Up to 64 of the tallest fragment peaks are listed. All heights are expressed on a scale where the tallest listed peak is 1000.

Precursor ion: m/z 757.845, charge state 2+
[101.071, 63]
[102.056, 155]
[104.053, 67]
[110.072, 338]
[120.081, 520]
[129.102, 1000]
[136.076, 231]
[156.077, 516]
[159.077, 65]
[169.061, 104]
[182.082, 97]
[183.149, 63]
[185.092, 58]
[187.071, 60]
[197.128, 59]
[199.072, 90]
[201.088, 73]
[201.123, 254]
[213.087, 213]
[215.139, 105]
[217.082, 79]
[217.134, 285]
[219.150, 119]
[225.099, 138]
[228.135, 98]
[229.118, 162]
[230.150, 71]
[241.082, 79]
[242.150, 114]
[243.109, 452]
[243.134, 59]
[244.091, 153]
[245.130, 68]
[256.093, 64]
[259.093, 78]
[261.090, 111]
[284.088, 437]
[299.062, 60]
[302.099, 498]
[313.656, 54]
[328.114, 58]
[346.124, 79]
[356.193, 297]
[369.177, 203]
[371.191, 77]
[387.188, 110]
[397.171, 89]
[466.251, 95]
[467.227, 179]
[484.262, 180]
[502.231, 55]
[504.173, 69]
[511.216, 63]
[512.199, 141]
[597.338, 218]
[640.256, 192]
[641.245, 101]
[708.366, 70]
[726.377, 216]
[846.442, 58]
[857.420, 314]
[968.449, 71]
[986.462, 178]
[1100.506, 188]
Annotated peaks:
* 101.071 = immonium Q
* 102.056 = a_1
* 104.053 = immonium M
* 110.072 = immonium H
* 156.077 = y_1
* 159.077 = a_2
* 169.061 = b_2-H2O
* 187.071 = b_2
* 201.123 = internal LS
* 215.139 = internal EI-CO
* 225.099 = y_2-H2O
* 228.135 = internal LN
* 229.118 = internal DL
* 242.150 = internal IQ
* 243.109 = y_2
* 243.134 = internal EI
* 244.091 = internal NE
* 261.090 = internal EM
* 284.088 = b_3-H2O
* 302.099 = b_3
* 356.193 = y_3
* 371.191 = internal EIQ
* 397.171 = b_4-H2O
* 467.227 = y_4-NH3
* 502.231 = internal MEIQ
* 504.173 = internal NEME
* 511.216 = b_5-H2O
* 512.199 = b_5-NH3
* 597.338 = y_5
* 640.256 = b_6-H2O
* 641.245 = b_6-NH3
* 708.366 = y_6-H2O
* 726.377 = y_6
* 857.420 = y_7
* 968.449 = y_8-H2O
* 986.462 = y_8
* 1100.506 = y_9
Peptide: EGDLNEMEIQLSH (almost certain)
Mods: none; Chemical formula: C62H99N17O25S; Calculated mass: 1513.6719 Da; Share of listed intensity explained: 61%; Bonds covered: 10 of 12; Observed mass: 1513.675 Da; Order not fixed by the main ion series: E1-G2, I9-Q10

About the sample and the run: Sample: Siniperca chuatsi. The workflow contained no protease digestion step. Setup: Q Exactive HF, HCD.